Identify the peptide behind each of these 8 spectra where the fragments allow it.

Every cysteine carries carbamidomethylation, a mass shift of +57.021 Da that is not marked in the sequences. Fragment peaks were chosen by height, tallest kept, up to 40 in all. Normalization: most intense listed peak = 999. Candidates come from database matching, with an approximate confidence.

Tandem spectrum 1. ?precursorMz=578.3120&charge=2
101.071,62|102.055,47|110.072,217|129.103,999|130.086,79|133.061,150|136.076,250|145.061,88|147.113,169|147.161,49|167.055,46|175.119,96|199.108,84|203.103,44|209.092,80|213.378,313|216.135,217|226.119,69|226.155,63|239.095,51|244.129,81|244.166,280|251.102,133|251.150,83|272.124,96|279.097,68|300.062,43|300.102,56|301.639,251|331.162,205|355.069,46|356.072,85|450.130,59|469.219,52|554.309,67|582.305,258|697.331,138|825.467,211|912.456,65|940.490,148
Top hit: SKDPYAHLPK
Match probability: 90%
Lower-ranked matches: n/a
Modified residues: none; Intensity explained: 59%; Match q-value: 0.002; Order taken from the database: S1-K2, P4-L8
Fragment annotation: y1+ +K at 147.113, y2+ +P at 244.166, y7+ at 825.467, y8+ +D at 940.490, b2+ +SK at 216.135, b3+ +D at 331.162, b8+ at 912.456, y1-H2O+ at 129.103, y1-NH3+ at 130.086, y2-H2O+ at 226.155, b2-NH3+ at 199.108, internal PYAH at 469.219, internal PYAHL at 582.305, H immonium at 110.072, Y immonium at 136.076

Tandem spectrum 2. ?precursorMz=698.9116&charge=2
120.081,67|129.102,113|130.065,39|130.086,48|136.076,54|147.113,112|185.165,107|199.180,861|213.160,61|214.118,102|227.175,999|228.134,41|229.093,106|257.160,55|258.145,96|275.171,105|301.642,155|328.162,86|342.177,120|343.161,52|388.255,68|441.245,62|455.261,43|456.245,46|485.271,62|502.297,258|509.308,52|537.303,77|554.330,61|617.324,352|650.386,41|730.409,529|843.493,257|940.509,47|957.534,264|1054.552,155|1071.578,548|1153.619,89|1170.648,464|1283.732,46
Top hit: ILVNNLLDNLQK
Match probability: 99%
Lower-ranked matches: n/a
Modified residues: none; Intensity explained: 95%; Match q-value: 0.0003; Order taken from the database: none
Fragment annotation: y1+ +K at 147.113, y2+ +Q at 275.171, y3+ +L at 388.255, y4+ +N at 502.297, y5+ +D at 617.324, y6+ +L at 730.409, y7+ +L at 843.493, y8+ +N at 957.534, y9+ +N at 1071.578, y10+ +V at 1170.648, y11+ +L at 1283.732, b2+ +IL at 227.175, b5+ +VNN at 554.330, y1-H2O+ at 129.102, y1-NH3+ at 130.086, y2-H2O+ at 257.160, y2-NH3+ at 258.145, y4-NH3+ at 485.271, y8-NH3+ at 940.509, y9-NH3+ at 1054.552, y10-NH3+ at 1153.619, b5-NH3+ at 537.303, b6-NH3+ at 650.386, a2+ at 199.180, internal LV-CO at 185.165, internal LV at 213.160, internal VN at 214.118, internal NL at 228.134, internal NN at 229.093, internal VNN at 328.162, internal NNL at 342.177, internal LDN at 343.161, internal LVNN at 441.245, internal NNLL at 455.261, internal NLLD at 456.245

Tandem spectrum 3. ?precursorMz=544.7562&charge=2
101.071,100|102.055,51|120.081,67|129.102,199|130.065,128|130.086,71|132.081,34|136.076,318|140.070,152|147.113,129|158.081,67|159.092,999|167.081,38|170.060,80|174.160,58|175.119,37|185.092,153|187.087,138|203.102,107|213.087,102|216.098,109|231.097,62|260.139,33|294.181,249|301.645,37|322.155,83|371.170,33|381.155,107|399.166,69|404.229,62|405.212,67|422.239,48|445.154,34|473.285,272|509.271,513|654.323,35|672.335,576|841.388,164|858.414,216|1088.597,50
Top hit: ETWYSQFK
Match probability: 99%
Lower-ranked matches: n/a
Modified residues: none; Intensity explained: 74%; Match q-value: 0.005; Order taken from the database: E1-T2
Fragment annotation: y1+ +K at 147.113, y2+ +F at 294.181, y3+ +Q at 422.239, y4+ +S at 509.271, y5+ +Y at 672.335, y6+ +W at 858.414, b2+ +ET at 231.097, y1-H2O+ at 129.102, y1-NH3+ at 130.086, y3-H2O+ at 404.229, y3-NH3+ at 405.212, y5-H2O+ at 654.323, y6-NH3+ at 841.388, b2-H2O+ at 213.087, b3-H2O+ at 399.166, a1+ at 102.055, a2+ at 203.102, internal SQ at 216.098, Q immonium at 101.071, F immonium at 120.081, Y immonium at 136.076, W immonium at 159.092

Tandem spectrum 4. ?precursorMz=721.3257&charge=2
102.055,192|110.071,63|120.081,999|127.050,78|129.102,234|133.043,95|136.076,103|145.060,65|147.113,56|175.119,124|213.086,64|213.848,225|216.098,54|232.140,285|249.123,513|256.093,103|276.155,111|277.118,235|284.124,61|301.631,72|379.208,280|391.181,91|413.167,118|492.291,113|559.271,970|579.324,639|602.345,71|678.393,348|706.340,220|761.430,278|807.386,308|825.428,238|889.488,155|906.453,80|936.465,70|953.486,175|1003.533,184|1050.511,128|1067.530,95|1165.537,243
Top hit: FEDGSVTFPADEK
Match probability: 99%
Lower-ranked matches: n/a
Modified residues: none; Intensity explained: 55%; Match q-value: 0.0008; Order taken from the database: F1-E2, G4-S5, P9-A10
Fragment annotation: y1+ +K at 147.113, y2+ +E at 276.155, y3+ +D at 391.181, y5+ +PA at 559.271, y6+ +F at 706.340, y7+ +T at 807.386, y8+ +V at 906.453, y10+ +GS at 1050.511, y11+ +D at 1165.537, b2+ +FE at 277.118, y1-H2O+ at 129.102, a2+ at 249.123, internal GS-H2O at 127.050, internal GS at 145.060, internal PAD at 284.124, internal PADE at 413.167, E immonium at 102.055, F immonium at 120.081

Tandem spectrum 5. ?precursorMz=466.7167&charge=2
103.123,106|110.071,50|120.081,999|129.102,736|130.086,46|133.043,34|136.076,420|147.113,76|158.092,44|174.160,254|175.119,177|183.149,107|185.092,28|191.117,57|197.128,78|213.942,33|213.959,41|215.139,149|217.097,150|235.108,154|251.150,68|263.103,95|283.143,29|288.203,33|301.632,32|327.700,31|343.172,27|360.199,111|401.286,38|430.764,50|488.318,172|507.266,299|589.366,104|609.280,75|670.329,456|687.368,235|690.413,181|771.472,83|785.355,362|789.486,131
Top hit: FDYFNAR
Match probability: 95%
Lower-ranked matches: n/a
Modified residues: none; Intensity explained: 50%; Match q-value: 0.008; Order taken from the database: N5-A6
Fragment annotation: y1+ +R at 175.119, y3+ +NA at 360.199, y4+ +F at 507.266, y5+ +Y at 670.329, y6+ +D at 785.355, b2+ +FD at 263.103, y1-NH3+ at 158.092, y3-NH3+ at 343.172, a2+ at 235.108, F immonium at 120.081, Y immonium at 136.076

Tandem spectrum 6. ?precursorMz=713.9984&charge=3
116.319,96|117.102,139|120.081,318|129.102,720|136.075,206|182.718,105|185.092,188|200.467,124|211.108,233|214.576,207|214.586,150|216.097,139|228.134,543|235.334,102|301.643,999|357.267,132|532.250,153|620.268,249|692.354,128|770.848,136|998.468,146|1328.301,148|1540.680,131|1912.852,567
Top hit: VQSPSTPEHSIEIDMGPCR
Match probability: 60%
Lower-ranked matches: n/a
Fragment annotation: y5+ at 620.268, y13+ at 1540.680, y13++ at 770.848, y17+ at 1912.852, b2+ +VQ at 228.134, b2-NH3+ at 211.108

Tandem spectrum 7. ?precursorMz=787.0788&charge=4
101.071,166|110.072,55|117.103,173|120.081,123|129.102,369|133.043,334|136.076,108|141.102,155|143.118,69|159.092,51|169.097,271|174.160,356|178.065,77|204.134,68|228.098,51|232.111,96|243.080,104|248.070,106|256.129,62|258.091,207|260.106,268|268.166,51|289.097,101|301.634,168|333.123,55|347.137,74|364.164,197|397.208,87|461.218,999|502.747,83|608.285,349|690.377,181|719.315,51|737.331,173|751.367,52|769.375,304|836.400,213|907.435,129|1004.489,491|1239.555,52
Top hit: VCSCATGYMLHDDQNTCQPAVEFPCGK
Match probability: 90%
Lower-ranked matches: n/a
Modified residues: only the fixed ones; Intensity explained: 76%; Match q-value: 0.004; Order taken from the database: V1-C2, C4-Q18, G26-K27
Fragment annotation: y2+ +GK at 204.134, y3+ +C at 364.164, y4+ +P at 461.218, y5+ +F at 608.285, y6+ +E at 737.331, y7+ +V at 836.400, y8+ +A at 907.435, y9+ +P at 1004.489, y9++ at 502.747, b2+ +VC at 260.106, b3+ +S at 347.137, y1-H2O+ at 129.102, y6-H2O+ at 719.315, a2+ at 232.111, internal PA-CO at 141.102, internal PA at 169.097, internal CS at 248.070, internal PC at 258.091, internal PAV at 268.166, internal CQ at 289.097, internal CAT at 333.123, internal PAVE at 397.208, Q immonium at 101.071, H immonium at 110.072, F immonium at 120.081, C(cam) immonium at 133.043, Y immonium at 136.076

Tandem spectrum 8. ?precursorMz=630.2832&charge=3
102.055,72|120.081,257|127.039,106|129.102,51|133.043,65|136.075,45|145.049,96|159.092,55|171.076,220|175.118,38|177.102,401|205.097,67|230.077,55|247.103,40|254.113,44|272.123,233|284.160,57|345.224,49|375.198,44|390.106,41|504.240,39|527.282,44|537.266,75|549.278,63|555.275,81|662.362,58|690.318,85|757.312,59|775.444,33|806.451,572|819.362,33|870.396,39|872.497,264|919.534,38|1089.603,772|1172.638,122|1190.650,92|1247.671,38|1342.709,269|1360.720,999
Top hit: YPHETELAEEWENNK
Match probability: 90%
Lower-ranked matches: n/a
Modified residues: none; Intensity explained: 9%; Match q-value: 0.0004; Order taken from the database: Y1-E6, A8-E9, N13-K15
Fragment annotation: y3+ +NNK at 375.198, y4+ +E at 504.240, y5+ +W at 690.318, y6+ +E at 819.362, b6+ at 757.312, b7+ +L at 870.396, y1-H2O+ at 129.102, E immonium at 102.055, Y immonium at 136.075, W immonium at 159.092

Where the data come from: Source organism: Xenopus laevis. Proteolysis: trypsin. Measured on Q Exactive HF-X. Fragment m/z values are singly charged equivalents where a charge could be assigned, and as recorded otherwise.